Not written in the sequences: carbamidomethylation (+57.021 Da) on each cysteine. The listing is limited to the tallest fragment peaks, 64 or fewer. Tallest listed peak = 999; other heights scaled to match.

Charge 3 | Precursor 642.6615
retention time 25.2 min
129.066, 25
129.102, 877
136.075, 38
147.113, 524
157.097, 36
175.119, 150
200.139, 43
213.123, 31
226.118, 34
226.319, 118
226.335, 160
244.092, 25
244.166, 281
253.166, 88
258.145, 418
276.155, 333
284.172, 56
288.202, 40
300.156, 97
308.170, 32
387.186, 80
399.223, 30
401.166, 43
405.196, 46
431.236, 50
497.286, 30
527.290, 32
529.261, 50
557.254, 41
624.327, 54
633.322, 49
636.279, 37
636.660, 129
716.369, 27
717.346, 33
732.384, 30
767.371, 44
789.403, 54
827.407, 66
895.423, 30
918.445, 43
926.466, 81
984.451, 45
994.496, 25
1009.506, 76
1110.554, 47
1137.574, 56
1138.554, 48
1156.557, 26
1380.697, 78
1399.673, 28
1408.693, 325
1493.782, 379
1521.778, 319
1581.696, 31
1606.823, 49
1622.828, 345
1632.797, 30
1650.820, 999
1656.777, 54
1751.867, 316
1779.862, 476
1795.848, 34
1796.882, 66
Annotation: y1+ 147.113, y2+ 276.155, y3+ 405.196, y7+ 789.403, y13+ 1399.673, y15+ 1656.777, b4+ 527.290, b7+ 827.407, b10+ 1137.574, b13+ 1408.693, b14+ 1521.778, b15+ 1650.820, b16+ 1779.862, y1-H2O+ 129.102, y2-H2O+ 258.145, y3-H2O+ 387.186, y16-NH3+ 1795.848, b2-NH3+ 253.166, b15-H2O+ 1632.797, a13+ 1380.697, a14+ 1493.782, a15+ 1622.828, a16+ 1751.867, prec-H2O+++ 636.660
Interpretation: IRQEDGQGPRPSSIEEK
Estimated probability: 0.99
Chemical formula: C79H132N26O30
Source protein: Caskin-1 (Caskin1, Q8VHK2)
Taxon: Rattus norvegicus
Observed mass: 1924.963 Da
Stretches of unproven order: I1-R2, Q3-E4, D5-Q7, G8-R10, P11-S13

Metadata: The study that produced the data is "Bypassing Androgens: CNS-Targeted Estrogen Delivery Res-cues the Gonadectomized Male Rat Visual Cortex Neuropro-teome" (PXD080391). Taxonomy: Rattus norvegicus. The sample: strain: Brown Norway; material: visual cortex. Digestion of the proteins employed trypsin. Mass spectrometer used: Orbitrap Exploris 480.